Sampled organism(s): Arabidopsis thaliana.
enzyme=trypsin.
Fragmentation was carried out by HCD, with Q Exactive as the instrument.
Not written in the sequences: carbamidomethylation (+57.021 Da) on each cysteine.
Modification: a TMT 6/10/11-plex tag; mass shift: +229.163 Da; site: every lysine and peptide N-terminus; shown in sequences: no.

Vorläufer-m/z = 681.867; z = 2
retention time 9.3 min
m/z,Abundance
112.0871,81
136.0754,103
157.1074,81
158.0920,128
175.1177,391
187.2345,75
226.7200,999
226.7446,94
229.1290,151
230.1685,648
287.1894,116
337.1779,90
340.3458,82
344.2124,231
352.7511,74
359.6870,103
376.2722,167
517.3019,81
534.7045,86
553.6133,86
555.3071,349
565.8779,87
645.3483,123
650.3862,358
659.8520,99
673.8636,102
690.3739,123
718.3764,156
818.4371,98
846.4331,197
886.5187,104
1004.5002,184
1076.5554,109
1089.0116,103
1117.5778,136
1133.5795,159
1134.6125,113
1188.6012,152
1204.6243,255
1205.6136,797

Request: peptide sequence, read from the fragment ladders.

Since the precursor at m/z 681.867 has charge 2+, its neutral mass is 1361.719 Da.

Start at 19.018 (water plus a proton) and follow the y series from the C-terminus:
y1 175.1177: +156.0999 = R
y ion 517.3019: +342.1842 = tentatively R + W, order unknown
y ion 645.3483: +128.0464 = Q
Last y -> MH+ (whole peptide): 717.38 = a gap of unknown composition

b ladder, starting at 1.007 for a proton, read from the N-terminus:
b1 287.1894: +286.1821 = G with the terminal +229.16
b2 344.2124: +57.0230 = G
b4 555.3071: +211.0947 = tentatively N + P, order unknown
b5 718.3764: +163.0693 = Y
b6 846.4331: +128.0567 = Q
b8 1004.5002: +158.0671 = tentatively A + S, or G + T, order unknown
b9 1117.5778: +113.0776 = L/I
b10 1188.6012: +71.0234 = A
What is left from the last b ion to MH+ less water: 156.11 = R

So far the sequence reads GG<gap 211.0947>YQ<gap 158.0671>LAR, with masses in place of the unread parts. L is written for L/I.

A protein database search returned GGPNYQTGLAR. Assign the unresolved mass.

PN accounts for the 211.0947 gap (calc. 211.096).
TG accounts for the 158.0671 gap (calc. 158.069).
Its calculated mass is 1361.725 Da, and the precursor gives 1361.719.

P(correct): 0.99
Assigned peaks: imm(R-NH3) at 112.0871; imm(Y) at 136.0754; y1-H2O at 157.1074; y1-NH3 at 158.0920; y1 at 175.1177; y2-NH3 at 229.1290; intact tag at 230.1685; b1 at 287.1894; b2 at 344.2124; y5 at 517.3019; b4 at 555.3071; y6 at 645.3483; a5 at 690.3739; b5 at 718.3764; a6 at 818.4371; b6 at 846.4331; b8 at 1004.5002; y10 at 1076.5554; b9 at 1117.5778; b10 at 1188.6012